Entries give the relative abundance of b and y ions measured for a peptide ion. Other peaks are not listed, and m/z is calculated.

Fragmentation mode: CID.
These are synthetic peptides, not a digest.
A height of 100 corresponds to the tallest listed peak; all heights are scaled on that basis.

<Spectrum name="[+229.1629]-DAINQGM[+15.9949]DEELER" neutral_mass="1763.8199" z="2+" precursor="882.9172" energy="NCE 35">
<mz>345.197 416.234 417.246 529.318 546.288 643.361 675.331 771.420 828.441 994.415 1090.504 1236.516 1420.637</mz>
<height>50 33 17 33 33 17 100 33 50 17 67 33 17</height>
<ion>"b1+" "b2+" "y3+" "b3+" "y4+" "b4+" "y5+" "b5+" "b6+" "y8+" "b8+" "y10+" "y12+"</ion>
</Spectrum>

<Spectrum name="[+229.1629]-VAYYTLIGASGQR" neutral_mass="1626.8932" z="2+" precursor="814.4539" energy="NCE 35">
<mz>329.239 360.199 400.276 401.233 447.231 518.268 563.339 575.290 688.374 726.402 801.458 827.450 902.505 940.534 1053.618 1065.569 1110.640 1181.677 1228.632 1268.709 1299.669 1453.789</mz>
<height>37 3 45 6 5 5 47 39 31 35 14 31 48 50 42 62 17 14 55 7 100 9</height>
<ion>"b1+" "y3+" "b2+" "y8++" "y4+" "y5+" "b3+" "y6+" "y7+" "b4+" "y8+" "b5+" "y9+" "b6+" "b7+" "y10+" "b8+" "b9+" "y11+" "b10+" "y12+" "b12+"</ion>
</Spectrum>

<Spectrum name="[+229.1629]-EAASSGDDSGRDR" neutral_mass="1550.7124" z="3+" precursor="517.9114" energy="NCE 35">
<mz>175.119 252.138 290.146 295.654 353.167 359.213 410.681 430.250 439.192 482.708 501.287 503.268 588.319 590.300 597.261 631.794 675.351 689.308 705.327 732.373 847.399 962.426 964.408</mz>
<height>16 2 4 100 58 4 2 8 4 8 22 8 11 3 13 8 4 97 2 4 31 28 3</height>
<ion>"y1+" "y4++" "y2+" "y5++" "y6++" "b1+" "y7++" "b2+" "y8++" "y9++" "b3+" "y4+" "b4+" "y5+" "y12++" "b11++" "b5+" "b12++" "y6+" "b6+" "b7+" "b8+" "y9+"</ion>
</Spectrum>

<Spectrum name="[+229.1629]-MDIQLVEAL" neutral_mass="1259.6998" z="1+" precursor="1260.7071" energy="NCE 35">
<mz>476.238 589.322 717.380 830.464 929.533 1058.575 1129.612</mz>
<height>20 13 40 64 87 100 93</height>
<ion>"b2+" "b3+" "b4+" "b5+" "b6+" "b7+" "b8+"</ion>
</Spectrum>

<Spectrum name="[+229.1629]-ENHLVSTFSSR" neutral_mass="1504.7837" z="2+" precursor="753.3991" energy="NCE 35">
<mz>262.151 349.183 359.213 411.737 455.253 473.256 496.251 505.777 574.296 579.311 597.299 610.315 622.827 666.343 684.331 723.399 783.400 822.467 896.484 909.499 1010.547 1033.542 1147.585 1157.615 1244.647 1331.679</mz>
<height>3 7 44 26 11 36 19 5 5 4 14 79 5 15 74 86 77 100 60 10 5 53 63 7 7 15</height>
<ion>"y2+" "y3+" "b1+" "b5++" "b6++" "b2+" "y4+" "b7++" "y10++" "b8++" "y5+" "b3+" "b9++" "b10++" "y6+" "b4+" "y7+" "b5+" "y8+" "b6+" "b7+" "y9+" "y10+" "b8+" "b9+" "b10+"</ion>
</Spectrum>

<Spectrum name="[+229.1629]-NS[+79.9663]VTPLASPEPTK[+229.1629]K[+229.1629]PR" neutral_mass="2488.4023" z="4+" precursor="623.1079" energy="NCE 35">
<mz>272.172 315.218 344.213 395.601 438.615 470.966 493.847 499.977 511.211 523.656 544.371 561.350 592.898 593.701 610.280 627.384 657.419 660.407 705.945 711.328 716.073 740.087 749.461 772.438 784.980 808.380 841.522 890.048 921.464 940.572 992.502 1087.735</mz>
<height>1 2 3 25 2 22 2 26 4 20 4 7 16 51 6 3 5 10 100 15 3 5 53 5 65 1 8 35 5 1 3 3</height>
<ion>"y2+" "y3++" "b1+" "y6+++" "y7+++" "y8+++" "y4++" "y9+++" "b2+" "y10+++" "y5++" "y11+++" "y6++" "y12+++" "b3+" "y13+++" "y7++" "y14+++" "y8++" "b4+" "y15+++" "b14+++" "y9++" "b15+++" "y10++" "b5+" "y11++" "y12++" "b6+" "y13++" "b7+" "y5+"</ion>
</Spectrum>

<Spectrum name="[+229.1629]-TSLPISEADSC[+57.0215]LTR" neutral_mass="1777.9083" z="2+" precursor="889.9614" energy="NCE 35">
<mz>331.218 389.251 418.250 531.334 549.281 628.387 636.313 741.471 751.340 822.377 828.503 951.420 957.545 1028.583 1038.452 1143.609 1151.536 1230.641 1248.589 1361.673 1390.672 1448.705 1503.756 1604.804</mz>
<height>12 2 36 49 2 4 100 17 5 15 8 5 13 6 17 64 3 5 88 7 2 10 2 3</height>
<ion>"b1+" "y3+" "b2+" "b3+" "y4+" "b4+" "y5+" "b5+" "y6+" "y7+" "b6+" "y8+" "b7+" "b8+" "y9+" "b9+" "y10+" "b10+" "y11+" "y12+" "b11+" "y13+" "b12+" "b13+"</ion>
</Spectrum>

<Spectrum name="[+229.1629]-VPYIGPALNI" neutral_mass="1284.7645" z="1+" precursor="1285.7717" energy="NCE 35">
<mz>527.319 584.340 589.355 697.424 702.439 759.460 860.488 927.550 957.540 1040.634 1154.677</mz>
<height>6 14 15 9 42 20 1 14 100 33 29</height>
<ion>"y5+" "y6+" "b3+" "y7+" "b4+" "b5+" "y8+" "b7+" "y9+" "b8+" "b9+"</ion>
</Spectrum>

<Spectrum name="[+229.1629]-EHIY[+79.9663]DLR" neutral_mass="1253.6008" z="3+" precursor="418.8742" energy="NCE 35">
<mz>175.119 248.639 288.203 305.182 359.213 380.175 403.230 426.696 448.705 484.210 496.272 609.356 646.260 759.344</mz>
<height>3 4 51 3 5 23 3 7 1 100 33 2 12 3</height>
<ion>"y1+" "b2++" "y2+" "b3++" "b1+" "y5++" "y3+" "b4++" "y6++" "b5++" "b2+" "b3+" "y4+" "y5+"</ion>
</Spectrum>

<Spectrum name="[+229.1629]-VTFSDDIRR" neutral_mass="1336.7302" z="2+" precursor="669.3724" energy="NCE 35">
<mz>329.239 331.220 430.286 444.304 505.257 559.331 577.355 582.317 664.387 761.390 779.414 894.441 908.458 1007.525 1009.506 1163.626</mz>
<height>5 1 3 33 5 78 9 33 9 6 100 52 3 5 5 69</height>
<ion>"b1+" "y2+" "b2+" "y3+" "y8++" "y4+" "b3+" "b8++" "b4+" "y6+" "b5+" "b6+" "y7+" "b7+" "y8+" "b8+"</ion>
</Spectrum>

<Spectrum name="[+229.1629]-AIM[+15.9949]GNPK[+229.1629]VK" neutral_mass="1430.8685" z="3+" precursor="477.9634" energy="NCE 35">
<mz>147.113 246.181 302.223 350.750 407.771 414.291 436.282 561.327 566.341 593.855 603.439 643.389 700.492 732.391</mz>
<height>7 13 7 33 13 53 13 20 7 33 7 100 7 13</height>
<ion>"y1+" "y2+" "y3++" "y4++" "y5++" "b2+" "y6++" "b3+" "y8++" "b7++" "y3+" "b8++" "y4+" "b5+"</ion>
</Spectrum>

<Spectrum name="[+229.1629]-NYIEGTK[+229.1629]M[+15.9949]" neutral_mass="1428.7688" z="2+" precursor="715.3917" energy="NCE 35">
<mz>344.213 507.276 523.311 620.361 624.359 632.869 681.380 749.403 806.425 810.423 907.472 923.507 1086.570</mz>
<height>23 41 6 52 6 100 44 77 6 28 13 20 17</height>
<ion>"b1+" "b2+" "y2+" "b3+" "y3+" "b7++" "y4+" "b4+" "b5+" "y5+" "b6+" "y6+" "y7+"</ion>
</Spectrum>